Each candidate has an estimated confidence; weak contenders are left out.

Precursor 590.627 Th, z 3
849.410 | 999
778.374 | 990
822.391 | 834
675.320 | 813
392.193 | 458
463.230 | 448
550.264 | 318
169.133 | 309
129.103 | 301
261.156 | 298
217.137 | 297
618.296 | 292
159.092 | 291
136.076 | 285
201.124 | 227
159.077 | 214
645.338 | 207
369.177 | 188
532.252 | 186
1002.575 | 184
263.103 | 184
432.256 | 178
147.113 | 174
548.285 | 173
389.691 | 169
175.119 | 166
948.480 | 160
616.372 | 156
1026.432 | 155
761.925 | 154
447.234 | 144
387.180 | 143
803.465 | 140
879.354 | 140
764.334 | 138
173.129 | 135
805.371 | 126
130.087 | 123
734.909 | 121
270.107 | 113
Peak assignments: 129.103 (y1-H2O), 130.087 (y1-NH3), 147.113 (y1), 159.077 (int AS), 159.092 (imm(W)), 173.129 (int SL-CO), 201.124 (int SL), 261.156 (y2), 389.691 (b7++), 392.193 (b3), 447.234 (y3), 463.230 (b4), 532.252 (b5-H2O), 550.264 (b5), 618.296 (y5), 645.338 (b6-H2O), 675.320 (y6), 778.374 (b7), 805.371 (y7-NH3), 822.391 (y7), 849.410 (b8), 948.480 (b9)
What it could be:
- (+26)-DLHASLDAVFGGNWNK	good, 85%
Modified residues: an acetaldehyde adduct on the N-terminus
Calculated mass: 1768.8533 Da
Backbone bonds with an ion: 11 of 15
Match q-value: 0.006
Neutral mass: 1768.859 Da

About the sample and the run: enzyme=trypsin. Fragmentation: HCD.